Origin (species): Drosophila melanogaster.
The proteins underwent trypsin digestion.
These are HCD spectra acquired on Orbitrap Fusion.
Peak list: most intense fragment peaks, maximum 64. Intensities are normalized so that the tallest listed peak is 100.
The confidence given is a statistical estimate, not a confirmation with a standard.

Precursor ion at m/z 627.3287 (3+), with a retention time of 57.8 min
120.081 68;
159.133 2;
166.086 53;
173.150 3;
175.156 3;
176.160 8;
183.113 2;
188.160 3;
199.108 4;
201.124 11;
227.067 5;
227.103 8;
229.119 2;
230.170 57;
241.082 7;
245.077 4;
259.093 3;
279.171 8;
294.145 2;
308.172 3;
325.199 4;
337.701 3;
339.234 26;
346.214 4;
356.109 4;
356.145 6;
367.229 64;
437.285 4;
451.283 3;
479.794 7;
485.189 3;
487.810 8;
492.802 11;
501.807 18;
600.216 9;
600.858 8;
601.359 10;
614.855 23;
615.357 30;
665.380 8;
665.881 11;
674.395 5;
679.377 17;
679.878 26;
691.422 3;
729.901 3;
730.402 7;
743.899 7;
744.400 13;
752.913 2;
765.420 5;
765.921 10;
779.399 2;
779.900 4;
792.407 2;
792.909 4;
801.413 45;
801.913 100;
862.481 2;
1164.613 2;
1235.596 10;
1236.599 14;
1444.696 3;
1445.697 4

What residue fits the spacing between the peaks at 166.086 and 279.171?
A residue mass of 113.084, that of leucine or isoleucine (L/I), matches the observed gap of 113.085.

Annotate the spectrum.
y(1) at 166.086 | y(2) at 279.171 | b(1) at 367.229 | b(4) at 691.422 | b(4) 2+ at 346.214 | b(6) 2+ at 451.283 | b(7) 2+ at 501.807 | b(9) 2+ at 614.855 | b(10) 2+ at 679.377 | b(11) 2+ at 743.899 | b(12) 2+ at 801.413 | b(4)-NH3 at 674.395 | b(4)-NH3 2+ at 337.701 | b(7)-H2O 2+ at 492.802 | b(12)-H2O 2+ at 792.407 | a(1) at 339.234 | int(TP) at 199.108 | int(DL-CO) at 201.124 | int(ED-H2O) at 227.067 | int(PE) at 227.103 | int(DL) at 229.119 | int(EE-H2O) at 241.082 | int(ED) at 245.077 | int(EE) at 259.093 | int(PAR) at 325.199 | int(PEE) at 356.145 | int(PEEE) at 485.189 | int(PEEED) at 600.216 | imm F at 120.081 | tag ion at 230.170 | b(9) 2+ M+1 at 615.357 | b(10) 2+ M+1 at 679.878

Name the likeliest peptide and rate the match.
[TMT6plex]-HPARPLTPEEEDLF - 99%